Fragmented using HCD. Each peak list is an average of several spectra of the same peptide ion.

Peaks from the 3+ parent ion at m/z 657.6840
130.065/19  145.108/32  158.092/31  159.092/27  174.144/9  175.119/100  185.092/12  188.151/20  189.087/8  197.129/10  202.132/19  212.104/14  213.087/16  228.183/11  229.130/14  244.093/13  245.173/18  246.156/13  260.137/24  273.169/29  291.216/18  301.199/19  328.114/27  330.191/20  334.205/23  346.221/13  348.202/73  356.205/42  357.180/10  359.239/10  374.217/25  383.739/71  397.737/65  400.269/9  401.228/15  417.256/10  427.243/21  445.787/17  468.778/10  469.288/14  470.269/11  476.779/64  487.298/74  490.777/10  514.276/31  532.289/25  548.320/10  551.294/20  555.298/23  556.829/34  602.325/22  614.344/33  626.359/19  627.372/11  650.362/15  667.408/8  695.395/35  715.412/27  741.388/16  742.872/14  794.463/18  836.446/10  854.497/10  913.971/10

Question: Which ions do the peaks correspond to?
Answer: 175.119 y1 +R, 246.156 y2 +A, 359.239 y3 +L, 487.298 y4 +Q, 602.325 y5 +D, 715.412 y6 +I, 556.829 y9^2 +QLR, 614.344 y10^2 +D, 202.132 b1 +(itraq4)-G, 273.169 b2 +A, 374.217 b3 +T, 532.289 b5 +AS, 742.872 b13^2, 158.092 y1-17, 229.130 y2-17, 469.288 y4-18, 470.269 y4-17, 854.497 y7-17, 548.320 y9-17^2, 356.205 b3-18, 427.243 b4-18, 514.276 b5-18, 245.173 a2, 346.221 a3, 185.092 int. SP, 213.087 int. PD, 244.093 int. DQ, 328.114 int. PDD, 357.180 int. DQL, 145.108 whole tag

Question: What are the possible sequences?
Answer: (itraq4)-GATASPDDQLRIDQLAR
Confidence: 99%

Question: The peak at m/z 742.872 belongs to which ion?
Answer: The peak at m/z 742.872 is the ion b13^2, which here means the first 13 residues (GATASPDDQLRID), charge 2+.

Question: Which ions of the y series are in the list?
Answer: y1, y2, y3, y4, y5, y6, y9 and y10.

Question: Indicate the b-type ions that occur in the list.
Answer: b1, b2, b3, b5 and b13.

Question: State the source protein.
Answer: Probable plastid-lipid-associated protein 4, chloroplastic (PAP4, Q9LU85), residues 88 to 104.